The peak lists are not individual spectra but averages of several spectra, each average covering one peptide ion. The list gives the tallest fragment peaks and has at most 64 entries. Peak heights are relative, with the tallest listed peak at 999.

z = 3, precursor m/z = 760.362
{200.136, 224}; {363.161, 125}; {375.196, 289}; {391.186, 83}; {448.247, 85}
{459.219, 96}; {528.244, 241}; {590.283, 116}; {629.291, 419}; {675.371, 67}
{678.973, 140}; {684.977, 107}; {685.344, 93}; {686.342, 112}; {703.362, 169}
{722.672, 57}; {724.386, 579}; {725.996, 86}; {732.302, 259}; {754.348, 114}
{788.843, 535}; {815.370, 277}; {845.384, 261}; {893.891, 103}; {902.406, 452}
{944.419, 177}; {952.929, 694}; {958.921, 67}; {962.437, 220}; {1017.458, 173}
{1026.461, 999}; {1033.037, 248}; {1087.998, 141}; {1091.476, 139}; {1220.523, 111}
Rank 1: NLFTNILNEEEFWTHTDR
Confidence: 0.99
Mods: none; Matched intensity: 80%; Bond coverage: 13 of 17; Stretches of unproven order: N1-L2, N8-E9, T16-R18
Matched peaks:
200.14	a2
363.16	internal FTN
375.20	b3
391.19	y3
459.22	b4-NH3
528.24	y4
590.28	b5
629.29	y5
675.37	a6
686.34	b6-NH3
703.36	b6
732.30	y11²⁺
754.35	prec-H2O³⁺
788.84	y12²⁺
815.37	y6
845.38	y13²⁺
893.89	y14-NH3²⁺
902.41	y14²⁺
944.42	y7-H2O
952.93	y15²⁺
962.44	y7
1017.46	y16-H2O²⁺
1026.46	y16²⁺
1091.48	y8
1220.52	y9

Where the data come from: The sample originates from Zea mays. Method used for fragmentation: CID.